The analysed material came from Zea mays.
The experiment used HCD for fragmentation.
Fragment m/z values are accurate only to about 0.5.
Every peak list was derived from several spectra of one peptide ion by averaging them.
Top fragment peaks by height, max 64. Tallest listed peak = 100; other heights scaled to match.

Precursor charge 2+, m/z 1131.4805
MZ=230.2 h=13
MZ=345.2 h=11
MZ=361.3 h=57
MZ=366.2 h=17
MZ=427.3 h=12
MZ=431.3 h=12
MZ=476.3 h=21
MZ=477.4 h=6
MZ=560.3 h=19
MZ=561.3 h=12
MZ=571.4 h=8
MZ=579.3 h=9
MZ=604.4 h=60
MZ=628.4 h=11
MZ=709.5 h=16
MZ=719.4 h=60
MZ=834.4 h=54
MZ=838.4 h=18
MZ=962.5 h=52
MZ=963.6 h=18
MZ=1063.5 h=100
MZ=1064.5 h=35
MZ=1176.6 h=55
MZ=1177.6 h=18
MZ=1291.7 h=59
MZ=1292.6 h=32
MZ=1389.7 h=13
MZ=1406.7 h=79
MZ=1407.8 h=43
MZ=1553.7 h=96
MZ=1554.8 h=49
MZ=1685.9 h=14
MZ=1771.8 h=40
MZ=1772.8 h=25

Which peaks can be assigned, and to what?
361.3 -> y3; 476.3 -> y4; 477.4 -> y4 iso1; 560.3 -> b5-H2O; 604.4 -> y5; 709.5 -> b6; 719.4 -> y6; 834.4 -> y7; 838.4 -> b7-H2O; 962.5 -> y8; 963.6 -> y8 iso1; 1063.5 -> y9; 1064.5 -> y9 iso1; 1176.6 -> y10; 1177.6 -> y10 iso1; 1291.7 -> y11; 1292.6 -> y11 iso1; 1389.7 -> y12-NH3; 1406.7 -> y12; 1407.8 -> y12 iso1; 1553.7 -> y13; 1554.8 -> y13 iso1; 1771.8 -> y15; 1772.8 -> y15 iso1

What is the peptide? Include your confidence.
TEIM(ox)SMFDDLTQDDQDSVR
Certainty: 99%

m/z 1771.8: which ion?
Ion y15 is the peak at m/z 1771.8: the last 15 residues (SMFDDLTQDDQDSVR), charge 1+.

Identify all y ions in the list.
y3, y4, y5, y6, y7, y8, y9, y10, y11, y12, y13 and y15.

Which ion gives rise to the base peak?
m/z 1063.5 is y9: the last 9 residues (TQDDQDSVR), charge 1+.

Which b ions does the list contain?
b6.